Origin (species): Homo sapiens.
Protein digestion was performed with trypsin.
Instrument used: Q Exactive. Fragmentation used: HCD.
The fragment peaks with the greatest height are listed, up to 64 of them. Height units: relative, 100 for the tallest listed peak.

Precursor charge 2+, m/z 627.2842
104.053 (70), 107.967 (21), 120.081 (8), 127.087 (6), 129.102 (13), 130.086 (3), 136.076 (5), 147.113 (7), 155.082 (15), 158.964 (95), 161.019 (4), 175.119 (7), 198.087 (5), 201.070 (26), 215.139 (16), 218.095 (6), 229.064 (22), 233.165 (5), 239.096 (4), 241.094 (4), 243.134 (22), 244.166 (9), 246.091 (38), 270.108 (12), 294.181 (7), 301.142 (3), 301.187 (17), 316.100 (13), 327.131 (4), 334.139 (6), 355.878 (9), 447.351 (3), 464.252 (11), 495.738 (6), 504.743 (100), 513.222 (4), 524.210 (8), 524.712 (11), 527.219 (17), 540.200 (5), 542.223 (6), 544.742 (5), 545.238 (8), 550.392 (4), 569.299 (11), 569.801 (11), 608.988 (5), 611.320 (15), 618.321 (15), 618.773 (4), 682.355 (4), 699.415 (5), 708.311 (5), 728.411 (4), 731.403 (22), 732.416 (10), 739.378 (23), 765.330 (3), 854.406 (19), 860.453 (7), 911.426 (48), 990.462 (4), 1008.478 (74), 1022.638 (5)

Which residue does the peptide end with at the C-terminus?
K, that is, lysine.

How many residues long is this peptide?
Residues: 12.

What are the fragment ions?
* 147.113 = y1
* 244.166 = y2
* 301.187 = y3
* 464.252 = y4
* 611.320 = y5
* 682.355 = y6
* 739.378 = y7
* 854.406 = y8
* 911.426 = y9
* 1008.478 = y10
* 504.743 = y10++
* 246.091 = b2
* 129.102 = y1-H2O
* 130.086 = y1-NH3
* 990.462 = y10-H2O
* 495.738 = y10-H2O++
* 229.064 = b2-NH3
* 218.095 = a2
* 618.773 = parent-NH3++
* 127.087 = internal-PG-CO
* 155.082 = internal-PG
* 270.108 = internal-PGD
* 327.131 = internal-PGDG
* 545.238 = internal-PGDGAF
* 104.053 = imm M
* 120.081 = imm F
* 136.076 = imm Y

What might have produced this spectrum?
MNPGDGAFYGPK (near certain, 99%)

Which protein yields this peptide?
Threonine--tRNA ligase 2, cytoplasmic (TARS3, A2RTX5), residues 611 to 622.

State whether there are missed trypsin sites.
No missed sites.

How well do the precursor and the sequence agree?
The deviation from the calculated m/z of 627.2846 is -0.6 ppm.

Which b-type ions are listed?
b2.